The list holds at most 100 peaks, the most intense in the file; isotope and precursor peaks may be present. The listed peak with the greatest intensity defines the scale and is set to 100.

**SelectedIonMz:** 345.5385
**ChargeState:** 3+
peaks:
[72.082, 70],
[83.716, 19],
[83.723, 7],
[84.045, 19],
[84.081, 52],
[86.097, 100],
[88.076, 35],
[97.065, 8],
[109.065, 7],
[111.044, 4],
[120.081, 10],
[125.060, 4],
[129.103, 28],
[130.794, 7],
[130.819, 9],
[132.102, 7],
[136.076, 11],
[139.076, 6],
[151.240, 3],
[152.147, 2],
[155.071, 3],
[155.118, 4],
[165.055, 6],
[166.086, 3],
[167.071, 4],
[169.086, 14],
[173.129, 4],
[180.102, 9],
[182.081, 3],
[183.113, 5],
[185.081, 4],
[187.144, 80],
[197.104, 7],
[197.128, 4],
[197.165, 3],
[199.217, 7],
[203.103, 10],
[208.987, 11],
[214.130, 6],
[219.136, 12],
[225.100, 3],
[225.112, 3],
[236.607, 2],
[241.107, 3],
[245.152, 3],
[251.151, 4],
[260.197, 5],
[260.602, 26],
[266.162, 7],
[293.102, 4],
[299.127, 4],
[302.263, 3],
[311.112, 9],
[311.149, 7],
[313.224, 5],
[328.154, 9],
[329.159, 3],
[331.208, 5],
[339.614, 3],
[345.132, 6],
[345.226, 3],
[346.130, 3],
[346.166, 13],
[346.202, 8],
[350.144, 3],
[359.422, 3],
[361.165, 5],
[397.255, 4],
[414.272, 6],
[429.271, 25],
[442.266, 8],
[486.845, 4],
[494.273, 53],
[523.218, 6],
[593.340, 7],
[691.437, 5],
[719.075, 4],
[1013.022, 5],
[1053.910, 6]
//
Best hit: KLAEVGRVY
Match confidence: 85%
Not ruled out: LISQVGRVY, 10%
Calculated monoisotopic mass: 1033.5920 Da
Matched intensity: 37%
Backbone bonds with an ion: 4 of 8
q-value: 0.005
Observed mass: 1033.594 Da
Order not fixed by the main ion series: K1-A3, G6-V8
Assigned peaks for the first candidate:
- immonium L/I, 86.097
- immonium V, 72.082
- y4, 494.273
- immonium K-NH3, 84.081
- immonium E-H2O, 84.045
- immonium Y, 136.076
- b4, 442.266
- y5, 593.340
- a4, 414.272
- b3, 313.224
- y1, 182.081

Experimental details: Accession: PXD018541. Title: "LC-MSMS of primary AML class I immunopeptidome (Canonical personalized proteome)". organism=Homo sapiens. Conditions of this sample: material: leukemic blasts; clinical group: acute myeloid leukemia; extract: MHC class I peptides. A protease was not used on the sample before the peptides were measured. Instrument of acquisition: Q Exactive HF.